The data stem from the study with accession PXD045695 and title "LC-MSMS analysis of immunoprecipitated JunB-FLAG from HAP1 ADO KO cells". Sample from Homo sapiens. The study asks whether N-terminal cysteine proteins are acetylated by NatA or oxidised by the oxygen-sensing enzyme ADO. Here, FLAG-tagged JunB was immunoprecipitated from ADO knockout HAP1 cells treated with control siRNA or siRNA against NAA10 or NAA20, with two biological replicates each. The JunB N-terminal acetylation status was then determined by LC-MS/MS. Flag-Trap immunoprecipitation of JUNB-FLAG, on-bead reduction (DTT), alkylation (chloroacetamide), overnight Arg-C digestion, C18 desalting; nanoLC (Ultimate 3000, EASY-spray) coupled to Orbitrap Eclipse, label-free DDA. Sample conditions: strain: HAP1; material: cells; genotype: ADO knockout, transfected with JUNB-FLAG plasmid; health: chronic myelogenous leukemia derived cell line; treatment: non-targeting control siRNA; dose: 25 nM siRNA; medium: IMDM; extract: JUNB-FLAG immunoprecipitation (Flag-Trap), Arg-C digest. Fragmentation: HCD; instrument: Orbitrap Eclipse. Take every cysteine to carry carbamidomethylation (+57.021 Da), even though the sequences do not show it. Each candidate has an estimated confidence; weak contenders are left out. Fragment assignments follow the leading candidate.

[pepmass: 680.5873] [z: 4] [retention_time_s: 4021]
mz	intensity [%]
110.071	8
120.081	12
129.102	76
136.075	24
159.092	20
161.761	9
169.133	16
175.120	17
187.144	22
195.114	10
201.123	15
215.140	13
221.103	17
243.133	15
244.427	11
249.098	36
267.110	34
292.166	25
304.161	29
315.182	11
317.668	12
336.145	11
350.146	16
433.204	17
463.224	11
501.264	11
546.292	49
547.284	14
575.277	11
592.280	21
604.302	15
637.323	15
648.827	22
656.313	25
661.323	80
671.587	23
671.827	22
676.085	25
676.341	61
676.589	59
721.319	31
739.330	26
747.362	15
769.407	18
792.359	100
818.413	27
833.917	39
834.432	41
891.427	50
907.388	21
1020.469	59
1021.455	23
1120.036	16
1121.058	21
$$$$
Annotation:
ion	m/z
y_1	175.120
y_2	304.161
y_3	433.204
y_4	546.292
y_5	661.323
y_6	792.359
y_7	891.427
y_8	1020.469
y_10 2+	656.313
y_12 2+	769.407
y_13 2+	833.917
y_17 2+	1120.036
y_19 3+	818.413
b_2	267.110
b_6	739.330
b_2-H2O	249.098
b_3-H2O	350.146
b_4-H2O	463.224
b_5-H2O	592.280
b_6-H2O	721.319
b_7-H2O	907.388
p-H2O 4+	676.085
p-NH3 4+	676.341
TI-CO internal	187.144
TI internal	215.140
IE internal	243.133
YK internal	292.166
WK internal	315.182
immonium H	110.071
immonium Y	136.075
immonium W	159.092
p-NH3 4+ iso1	676.589
Top candidate: EHTIEEWKELIYKEVMDLEER
How sure: confident
Calculated monoisotopic mass: 2718.3211 Da; Error: -0.4 ppm; Bonds covered: 14 of 20; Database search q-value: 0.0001; Source protein: Mitogen-activated protein kinase 8 (MAPK8, P45983); Residues whose order the peaks leave open: E1-H2, T3-I4, W7-K8, Y12-K13